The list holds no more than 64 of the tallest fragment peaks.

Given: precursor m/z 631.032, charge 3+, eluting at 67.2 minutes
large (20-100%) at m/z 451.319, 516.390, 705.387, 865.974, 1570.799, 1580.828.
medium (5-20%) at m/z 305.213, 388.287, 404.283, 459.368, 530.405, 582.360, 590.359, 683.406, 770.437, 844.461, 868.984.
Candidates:
* [TMTpro]-VWDRFLSTMK[TMTpro] (prob. 99%)
Modified residues: a TMTpro tag on the N-terminus and a TMTpro tag on K10; Calculated mass: 1890.0683 Da; Intensity explained: 37%; Protein match: E3 ubiquitin-protein ligase UBR4 (UBR4, Q5T4S7); Residues: 782-791; Taxon: Homo sapiens; Residues the ladder does not order: R4-L6
Interpreted peaks: 305.21 -> cleaved tag, 404.28 -> b1, 451.32 -> y1, 582.36 -> y2, 590.36 -> b2, 683.41 -> y3, 705.39 -> b3, 770.44 -> y4, 844.46 -> b4-NH3

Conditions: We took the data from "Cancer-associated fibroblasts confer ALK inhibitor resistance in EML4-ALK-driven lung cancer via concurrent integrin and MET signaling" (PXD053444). The sample is from Homo sapiens. Conditions of this sample: run type: fraction series; extract: whole proteome (no phospho-enrichment); tmt channels: vehicle (DMSO) or ALK inhibitor (AL1), monoculture or coculture with fibroblasts, 4 replicates each; fraction: 08. Proteins were cut into peptides with trypsin. Tandem mass spectra were obtained on Q Exactive.